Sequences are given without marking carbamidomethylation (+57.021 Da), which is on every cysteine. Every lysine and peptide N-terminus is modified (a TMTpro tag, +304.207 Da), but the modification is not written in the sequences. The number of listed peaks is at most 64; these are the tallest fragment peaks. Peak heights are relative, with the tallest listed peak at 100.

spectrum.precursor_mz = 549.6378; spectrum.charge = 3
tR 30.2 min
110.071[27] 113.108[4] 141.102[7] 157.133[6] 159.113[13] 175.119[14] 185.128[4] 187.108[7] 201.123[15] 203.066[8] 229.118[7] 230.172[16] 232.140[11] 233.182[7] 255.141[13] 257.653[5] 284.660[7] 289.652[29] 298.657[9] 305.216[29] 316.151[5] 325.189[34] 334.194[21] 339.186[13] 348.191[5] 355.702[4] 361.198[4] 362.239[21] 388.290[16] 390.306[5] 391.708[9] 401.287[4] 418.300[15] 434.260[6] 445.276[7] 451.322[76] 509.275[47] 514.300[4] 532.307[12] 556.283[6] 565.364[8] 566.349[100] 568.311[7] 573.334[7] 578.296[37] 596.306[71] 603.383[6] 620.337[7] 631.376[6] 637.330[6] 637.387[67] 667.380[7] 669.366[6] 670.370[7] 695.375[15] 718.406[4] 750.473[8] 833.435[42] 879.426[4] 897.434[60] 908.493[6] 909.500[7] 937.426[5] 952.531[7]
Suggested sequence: GM(ox)SVSDLADK
Match confidence: 0.99
Competing matches: none
Calculated monoisotopic mass: 1645.8842 Da
Share of listed intensity explained: 66%
Source protein: MICOS complex subunit MIC60 (IMMT, Q16891)
Residues: 386-395
Organism: Homo sapiens
Neutral mass: 1645.892 Da
Order taken from the database: S5-D6
Fragment assignments:
- 157.13: internal LA-CO
- 159.11: internal SV-CO
- 185.13: internal LA
- 187.11: internal SV
- 201.12: internal DL-CO
- 203.07: internal SD
- 229.12: internal DL
- 305.22: whole tag
- 316.15: internal SDL
- 362.24: b1
- 445.28: b2-CH4SO
- 451.32: y1
- 509.28: b2
- 532.31: b3-CH4SO
- 566.35: y2
- 568.31: a3
- 578.30: b3-H2O
- 596.31: b3
- 631.38: b4-CH4SO
- 637.39: y3
- 667.38: a4
- 695.38: b4
- 718.41: b5-CH4SO
- 750.47: y4
- 833.44: b6-CH4SO
- 879.43: b6-H2O
- 897.43: b6
- 952.53: y6

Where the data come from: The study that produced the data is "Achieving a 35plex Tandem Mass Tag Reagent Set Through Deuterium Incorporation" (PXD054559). The sample originates from Homo sapiens. Recorded for this sample: material: cells. The sample was digested using trypsin. The spectra were recorded with HCD fragmentation.